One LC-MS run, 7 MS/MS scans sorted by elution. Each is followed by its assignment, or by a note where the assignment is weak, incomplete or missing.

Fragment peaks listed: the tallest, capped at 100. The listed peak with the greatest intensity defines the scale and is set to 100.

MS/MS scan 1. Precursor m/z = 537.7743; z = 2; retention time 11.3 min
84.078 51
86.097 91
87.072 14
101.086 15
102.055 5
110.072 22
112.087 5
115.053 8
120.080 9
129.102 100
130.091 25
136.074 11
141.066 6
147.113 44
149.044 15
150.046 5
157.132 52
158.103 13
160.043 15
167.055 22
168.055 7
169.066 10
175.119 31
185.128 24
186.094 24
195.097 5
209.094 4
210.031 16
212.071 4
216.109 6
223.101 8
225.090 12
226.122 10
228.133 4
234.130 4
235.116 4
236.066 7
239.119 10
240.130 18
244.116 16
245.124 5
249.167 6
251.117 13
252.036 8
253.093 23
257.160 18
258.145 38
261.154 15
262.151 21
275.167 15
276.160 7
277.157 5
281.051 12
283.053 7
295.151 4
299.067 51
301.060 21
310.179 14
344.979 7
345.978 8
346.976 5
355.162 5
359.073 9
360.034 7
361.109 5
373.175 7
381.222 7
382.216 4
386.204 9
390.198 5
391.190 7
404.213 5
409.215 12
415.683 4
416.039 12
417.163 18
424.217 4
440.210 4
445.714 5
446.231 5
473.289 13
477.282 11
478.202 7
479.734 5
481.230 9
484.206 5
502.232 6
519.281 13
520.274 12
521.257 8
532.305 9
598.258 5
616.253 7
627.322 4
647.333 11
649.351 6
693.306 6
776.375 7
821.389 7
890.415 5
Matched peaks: 86.097 imm(L/I); 102.055 imm(E); 129.102 y(1)-H2O; 147.113 y(1); 157.132 a(2); 185.128 b(2); 257.160 y(2)-H2O; 258.145 y(2)-NH3; 275.167 y(2); 386.204 y(3)-H2O; 404.213 y(3); 445.714 y(7)^2; 481.230 y(8)^2; 532.305 y(4); 647.333 y(5); 776.375 y(6); 890.415 y(7)
Call: LANEDKEQK
Match confidence: 0.99
Modified residues: none; Share of listed intensity explained: 33%; Taxon: Mus musculus; Precursor neutral mass: 1073.534 Da

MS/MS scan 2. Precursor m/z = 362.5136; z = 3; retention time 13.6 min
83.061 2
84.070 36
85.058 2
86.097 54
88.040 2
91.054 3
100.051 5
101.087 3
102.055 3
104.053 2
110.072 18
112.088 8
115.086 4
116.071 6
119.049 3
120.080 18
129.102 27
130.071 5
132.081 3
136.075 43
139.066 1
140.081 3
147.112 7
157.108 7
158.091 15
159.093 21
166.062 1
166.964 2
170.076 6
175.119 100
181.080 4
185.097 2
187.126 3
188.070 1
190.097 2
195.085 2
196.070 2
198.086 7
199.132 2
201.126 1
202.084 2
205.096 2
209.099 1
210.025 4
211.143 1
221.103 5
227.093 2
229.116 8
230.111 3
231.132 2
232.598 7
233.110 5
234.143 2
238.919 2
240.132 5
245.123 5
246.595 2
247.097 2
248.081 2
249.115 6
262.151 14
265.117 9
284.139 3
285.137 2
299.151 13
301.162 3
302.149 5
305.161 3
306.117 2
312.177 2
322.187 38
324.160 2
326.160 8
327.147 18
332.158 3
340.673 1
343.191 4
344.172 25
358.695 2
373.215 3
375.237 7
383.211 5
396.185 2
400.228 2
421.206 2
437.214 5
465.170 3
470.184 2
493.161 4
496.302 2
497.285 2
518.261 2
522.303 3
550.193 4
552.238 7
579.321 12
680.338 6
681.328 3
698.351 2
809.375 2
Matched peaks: 86.097 imm(L/I); 88.040 imm(D); 102.055 imm(E); 112.088 imm(R-NH3); 120.080 imm(F); 136.075 imm(Y); 157.108 y(1)-H2O; 158.091 y(1)-NH3; 175.119 y(1); 305.161 y(2)-NH3; 322.187 y(2); 332.158 y(5)-NH3^2; 340.673 y(5)^2; 396.185 y(6)-H2O^2; 421.206 YEK internal; 437.214 y(3); 552.238 y(4); 680.338 y(5); 809.375 y(6)
Call: IYEKDDFR
Match confidence: 0.99
Modified residues: none; Share of listed intensity explained: 43%; Taxon: Mus musculus; Precursor neutral mass: 1084.519 Da

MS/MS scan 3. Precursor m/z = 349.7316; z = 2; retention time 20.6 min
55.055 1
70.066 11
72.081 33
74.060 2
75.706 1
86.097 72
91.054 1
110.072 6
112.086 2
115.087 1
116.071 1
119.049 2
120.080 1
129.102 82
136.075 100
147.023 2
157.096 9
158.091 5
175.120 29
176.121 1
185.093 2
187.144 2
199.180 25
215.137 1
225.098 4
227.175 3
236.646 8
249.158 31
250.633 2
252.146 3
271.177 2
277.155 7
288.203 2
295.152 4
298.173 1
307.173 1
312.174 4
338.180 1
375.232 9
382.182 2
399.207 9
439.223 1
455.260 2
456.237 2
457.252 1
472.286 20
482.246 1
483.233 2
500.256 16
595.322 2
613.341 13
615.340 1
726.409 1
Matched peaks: 70.066 imm(P); 72.081 imm(V); 86.097 imm(L/I); 129.102 y(1)-H2O
Call: KVLGPGK
Match confidence: 0.60
Precursor neutral mass: 697.449 Da

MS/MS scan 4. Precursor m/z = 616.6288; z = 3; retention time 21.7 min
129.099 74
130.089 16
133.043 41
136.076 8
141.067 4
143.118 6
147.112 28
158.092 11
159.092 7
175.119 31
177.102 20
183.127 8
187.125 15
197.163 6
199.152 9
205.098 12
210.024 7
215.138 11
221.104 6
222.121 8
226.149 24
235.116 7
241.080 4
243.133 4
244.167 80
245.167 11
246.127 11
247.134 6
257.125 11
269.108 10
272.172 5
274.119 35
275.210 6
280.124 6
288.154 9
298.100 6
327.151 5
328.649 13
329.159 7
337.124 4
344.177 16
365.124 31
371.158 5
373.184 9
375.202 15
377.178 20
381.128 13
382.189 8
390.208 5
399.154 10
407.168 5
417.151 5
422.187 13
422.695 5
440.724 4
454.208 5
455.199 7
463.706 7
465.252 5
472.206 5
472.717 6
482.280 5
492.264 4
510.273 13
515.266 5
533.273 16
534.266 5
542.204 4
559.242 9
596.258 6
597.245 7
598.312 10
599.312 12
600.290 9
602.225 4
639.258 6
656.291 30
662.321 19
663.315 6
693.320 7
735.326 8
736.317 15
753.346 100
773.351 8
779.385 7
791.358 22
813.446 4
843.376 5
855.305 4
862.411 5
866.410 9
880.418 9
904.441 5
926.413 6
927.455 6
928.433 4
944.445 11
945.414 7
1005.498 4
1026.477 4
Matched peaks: 147.112 y(1); 244.167 y(2); 247.134 b(4)-NH3^2; 329.159 b(5)^2; 375.202 y(3); 382.189 LMH internal; 463.706 b(8)-H2O^2; 472.717 b(8)^2; 515.266 y(5)-H2O; 533.273 y(5); 662.321 y(6); 773.351 y(7)-H2O; 779.385 b(7)-CH4SO; 791.358 y(7); 843.376 b(7); 904.441 y(8); 926.413 b(8)-H2O; 944.445 b(8); 1005.498 y(9)
Call: KLMHM[Oxidation]ADTIEEGTMPK
Match confidence: 0.60
Competing matches: KLM[Oxidation]HMADTIEEGTMPK (0.35)
Localization is not certain.
Taxon: Mus musculus; Precursor neutral mass: 1846.865 Da
Apparently also in the isolation window: GFC[Carbamidomethyl]LPPHC[Carbamidomethyl]SR (2+), giving 175.119 y(1); 205.098 b(2); 365.124 b(3); 559.242 y(4); 656.291 y(5); 753.346 y(6)

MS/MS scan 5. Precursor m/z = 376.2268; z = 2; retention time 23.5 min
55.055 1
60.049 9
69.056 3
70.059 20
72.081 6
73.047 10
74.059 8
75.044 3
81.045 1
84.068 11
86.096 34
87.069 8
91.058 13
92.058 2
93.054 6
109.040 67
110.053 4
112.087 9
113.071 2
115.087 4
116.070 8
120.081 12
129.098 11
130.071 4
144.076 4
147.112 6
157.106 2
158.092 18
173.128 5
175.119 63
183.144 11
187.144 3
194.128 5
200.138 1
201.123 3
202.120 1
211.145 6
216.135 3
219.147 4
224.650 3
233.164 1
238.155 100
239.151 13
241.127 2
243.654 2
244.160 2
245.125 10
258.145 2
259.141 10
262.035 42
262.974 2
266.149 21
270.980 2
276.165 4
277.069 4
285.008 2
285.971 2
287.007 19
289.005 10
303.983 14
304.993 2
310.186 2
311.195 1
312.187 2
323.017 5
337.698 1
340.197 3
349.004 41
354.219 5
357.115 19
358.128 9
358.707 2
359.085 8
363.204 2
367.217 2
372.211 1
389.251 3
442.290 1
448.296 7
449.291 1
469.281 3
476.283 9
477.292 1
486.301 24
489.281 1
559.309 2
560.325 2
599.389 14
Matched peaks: 74.059 imm(T); 86.096 imm(L/I); 112.087 imm(R-NH3); 158.092 y(1)-NH3; 175.119 y(1); 211.145 b(2); 259.141 y(2)-NH3; 276.165 y(2); 367.217 parent-H2O^2; 476.283 b(5)
Call: LPPAPTR
Match confidence: 0.65
Precursor neutral mass: 750.439 Da

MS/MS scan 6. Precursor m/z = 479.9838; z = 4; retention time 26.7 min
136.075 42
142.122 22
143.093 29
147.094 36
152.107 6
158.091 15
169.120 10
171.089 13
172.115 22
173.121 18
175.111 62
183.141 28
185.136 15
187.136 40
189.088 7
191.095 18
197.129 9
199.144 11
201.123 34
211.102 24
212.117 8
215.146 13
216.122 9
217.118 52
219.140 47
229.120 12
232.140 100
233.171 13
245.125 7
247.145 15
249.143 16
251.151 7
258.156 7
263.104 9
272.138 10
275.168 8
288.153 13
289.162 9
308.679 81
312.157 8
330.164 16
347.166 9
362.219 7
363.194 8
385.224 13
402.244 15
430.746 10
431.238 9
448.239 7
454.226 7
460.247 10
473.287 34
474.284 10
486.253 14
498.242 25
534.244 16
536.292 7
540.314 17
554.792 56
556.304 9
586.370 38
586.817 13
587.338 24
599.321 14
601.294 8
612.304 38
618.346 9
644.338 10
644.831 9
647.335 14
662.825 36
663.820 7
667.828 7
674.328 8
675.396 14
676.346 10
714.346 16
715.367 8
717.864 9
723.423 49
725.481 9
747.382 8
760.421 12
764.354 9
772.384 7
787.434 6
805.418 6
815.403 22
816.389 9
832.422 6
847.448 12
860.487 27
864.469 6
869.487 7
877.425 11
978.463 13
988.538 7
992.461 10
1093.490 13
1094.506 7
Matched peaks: 158.091 y(1)-NH3; 272.138 y(2)-NH3; 289.162 y(2); 362.219 y(6)^2; 385.224 y(3)-NH3; 402.244 y(3); 430.746 y(7)^2; 473.287 y(4); 486.253 y(8)-NH3^2; 586.370 y(5); 667.828 y(11)-NH3^2; 723.423 y(6); 860.487 y(7); 988.538 y(8)
Call: SSMLFDTM[Oxidation]QHHLALNR
Match confidence: 0.55
Competing matches: SSM[Oxidation]LFDTMQHHLALNR (0.35)
Localization is not certain.
Taxon: Mus musculus; Precursor neutral mass: 1915.906 Da

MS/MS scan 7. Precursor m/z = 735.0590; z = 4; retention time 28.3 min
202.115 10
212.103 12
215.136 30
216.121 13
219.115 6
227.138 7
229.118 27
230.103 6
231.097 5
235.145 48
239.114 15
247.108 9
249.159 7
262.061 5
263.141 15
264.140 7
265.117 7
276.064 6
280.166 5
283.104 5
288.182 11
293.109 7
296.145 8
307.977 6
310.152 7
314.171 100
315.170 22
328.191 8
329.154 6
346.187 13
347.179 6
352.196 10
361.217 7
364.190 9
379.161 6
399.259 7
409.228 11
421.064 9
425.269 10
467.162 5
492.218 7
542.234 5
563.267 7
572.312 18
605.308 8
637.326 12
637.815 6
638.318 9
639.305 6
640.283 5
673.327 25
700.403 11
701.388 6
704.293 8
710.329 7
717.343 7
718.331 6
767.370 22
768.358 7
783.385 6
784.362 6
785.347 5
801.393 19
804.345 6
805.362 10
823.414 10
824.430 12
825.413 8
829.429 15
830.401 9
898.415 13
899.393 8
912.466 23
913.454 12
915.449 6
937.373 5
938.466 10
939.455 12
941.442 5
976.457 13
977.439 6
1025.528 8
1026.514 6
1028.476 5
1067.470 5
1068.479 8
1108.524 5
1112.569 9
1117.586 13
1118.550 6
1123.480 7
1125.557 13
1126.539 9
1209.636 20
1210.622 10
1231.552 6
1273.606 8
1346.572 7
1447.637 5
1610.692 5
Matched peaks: 425.269 y(3); 637.326 y(10)^2; 700.403 y(5); 717.343 y(11)^2; 829.429 y(6); 976.457 y(7)
Call: GDFNGQM[Oxidation]YETTEDC[Carbamidomethyl]PSIM[Oxidation]EQFHLR
Match confidence: 0.90
Modified residues: oxidation on M7, carbamidomethylation on C14 and oxidation on M18; Share of listed intensity explained: 6%; Taxon: Mus musculus; Precursor neutral mass: 2936.207 Da

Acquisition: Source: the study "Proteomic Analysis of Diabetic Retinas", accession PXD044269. Organism: Mus musculus. The sample: strain: C57BL/6J; material: retina; extract: global proteome (no glycan enrichment). Digestion enzyme: trypsin. The data come from LTQ Orbitrap Velos.